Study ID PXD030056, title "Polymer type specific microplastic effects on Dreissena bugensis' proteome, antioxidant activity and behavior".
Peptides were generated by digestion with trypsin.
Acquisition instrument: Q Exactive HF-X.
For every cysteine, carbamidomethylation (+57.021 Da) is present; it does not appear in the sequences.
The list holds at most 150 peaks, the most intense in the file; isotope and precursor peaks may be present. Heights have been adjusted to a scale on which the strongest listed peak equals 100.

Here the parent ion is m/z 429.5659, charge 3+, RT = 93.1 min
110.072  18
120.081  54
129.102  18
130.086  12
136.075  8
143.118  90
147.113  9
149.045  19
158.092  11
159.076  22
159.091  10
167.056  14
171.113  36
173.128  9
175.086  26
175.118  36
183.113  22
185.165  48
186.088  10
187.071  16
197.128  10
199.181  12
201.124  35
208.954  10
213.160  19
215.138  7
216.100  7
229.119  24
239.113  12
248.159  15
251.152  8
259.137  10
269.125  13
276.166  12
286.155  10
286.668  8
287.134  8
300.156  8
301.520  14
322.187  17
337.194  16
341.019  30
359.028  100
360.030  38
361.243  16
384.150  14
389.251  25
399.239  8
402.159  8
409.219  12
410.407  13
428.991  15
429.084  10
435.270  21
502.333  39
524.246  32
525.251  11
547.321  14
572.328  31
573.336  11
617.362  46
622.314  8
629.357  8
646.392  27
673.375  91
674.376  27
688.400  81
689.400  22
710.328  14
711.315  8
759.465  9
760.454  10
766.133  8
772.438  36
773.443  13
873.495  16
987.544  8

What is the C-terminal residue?
Arginine, R.

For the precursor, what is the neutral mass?
Evaluating 3 × (m/z − 1.00728) gives 1285.676 Da.

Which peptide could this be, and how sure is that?
LDANTVTHLFR
ID confidence: 99%

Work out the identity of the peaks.
y1+ at 175.118 | y2+ at 322.187 | y3+ at 435.270 | y4+ at 572.328 | y4++ at 286.668 | y5+ at 673.375 | y5++ at 337.194 | y6+ at 772.438 | y7+ at 873.495 | y8+ at 987.544 | b2+ at 229.119 | b3+ at 300.156 | y1-NH3+ at 158.092 | a2+ at 201.124 | int. ANT-H2O at 269.125 | int. ANT at 287.134 | int. DANT at 402.159 | imm(H) at 110.072 | imm(F) at 120.081 | y4+ isotope at 573.336 | y5+ isotope at 674.376 | y6+ isotope at 773.443

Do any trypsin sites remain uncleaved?
No missed cleavages.

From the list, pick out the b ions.
b2 and b3.

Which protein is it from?
Proteasome subunit alpha type (DPMN_093928, A0A9D4R1C7, Dreissena polymorpha), residues 61 to 71.

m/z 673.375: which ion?
The signal at m/z 673.375 corresponds to y5+, namely the last 5 residues (THLFR), charge 1+.